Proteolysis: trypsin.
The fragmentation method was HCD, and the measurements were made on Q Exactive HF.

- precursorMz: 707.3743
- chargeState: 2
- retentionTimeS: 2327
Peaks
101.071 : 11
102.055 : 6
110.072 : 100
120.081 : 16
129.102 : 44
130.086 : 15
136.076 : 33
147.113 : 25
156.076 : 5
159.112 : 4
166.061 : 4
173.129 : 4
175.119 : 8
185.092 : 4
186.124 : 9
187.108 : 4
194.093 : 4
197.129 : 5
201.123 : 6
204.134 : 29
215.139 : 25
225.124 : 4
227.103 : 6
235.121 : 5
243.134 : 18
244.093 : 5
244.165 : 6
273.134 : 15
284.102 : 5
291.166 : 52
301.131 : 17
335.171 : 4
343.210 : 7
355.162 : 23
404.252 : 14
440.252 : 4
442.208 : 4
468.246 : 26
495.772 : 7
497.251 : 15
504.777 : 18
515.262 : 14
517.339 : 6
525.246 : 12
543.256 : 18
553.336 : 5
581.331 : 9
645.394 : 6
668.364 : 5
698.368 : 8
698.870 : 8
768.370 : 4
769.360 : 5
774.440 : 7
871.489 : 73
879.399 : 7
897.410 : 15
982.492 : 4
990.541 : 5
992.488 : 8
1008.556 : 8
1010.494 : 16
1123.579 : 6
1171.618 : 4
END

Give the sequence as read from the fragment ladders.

The precursor m/z of 707.3743 at charge 2+ translates to a neutral mass of 1412.734 Da.

y series from the C-terminal end, starting value H2O + H+ (19.018):
y1 147.113: +128.095 = K
y2 204.134: +57.021 = G
y3 291.166: +87.032 = S
y4 404.252: +113.086 = L/I
y5 517.339: +113.087 = L/I
y6 645.394: +128.055 = Q
y7 774.440: +129.046 = E
y8 871.489: +97.049 = P
y9 1008.556: +137.067 = H
y10 1171.618: +163.062 = Y
Remainder from the last y ion to MH+: 242.12 = a gap (could be E + L/I, or K + N, in either order)

b series from the N-terminal end, starting value H+ (1.007):
b2 243.134: +242.127 = a gap (could be E + L/I, or K + N, in either order)
b4 543.256: +300.122 = a gap (could be H + Y, or N + W, in either order)
b6 769.360: +226.104 = a gap (could be E + P, in either order)
b7 897.410: +128.050 = Q
b8 1010.494: +113.084 = L/I
b9 1123.579: +113.085 = L/I
Remaining mass between the last b ion and MH+ - H2O: 272.15 = a gap that this step does not resolve

So far the sequence reads [gap 242.127]YHPEQLLSGK, with masses in place of the unread parts. Read L as L or I.

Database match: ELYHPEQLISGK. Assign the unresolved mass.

The gap of 242.127 is EL, calculated 242.127.
Whole peptide: calculated 1412.730 Da, measured 1412.734.

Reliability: confident
Fragment matches:
101.071 immonium Q
102.055 a1
110.072 immonium H
129.102 y1-H2O
130.086 y1-NH3
136.076 immonium Y
147.113 y1
173.129 internal-IS-CO
186.124 y2-H2O
187.108 y2-NH3
201.123 internal-IS
204.134 y2
215.139 a2
225.124 b2-H2O
227.103 internal-PE
235.121 internal-HP
243.134 b2
273.134 internal-YH-CO
291.166 y3
301.131 internal-YH
355.162 internal-PEQ
404.252 y4
468.246 internal-PEQL
495.772 y9-H2O 2+
504.777 y9 2+
515.262 a4
517.339 y5
525.246 b4-H2O
543.256 b4
581.331 internal-PEQLI
645.394 y6
668.364 internal-PEQLIS
698.368 p-H2O 2+
698.870 p-H2O 2+ M+1
769.360 b6
774.440 y7
871.489 y8
879.399 b7-H2O
897.410 b7
990.541 y9-H2O
992.488 b8-H2O
1008.556 y9
1010.494 b8
1123.579 b9
1171.618 y10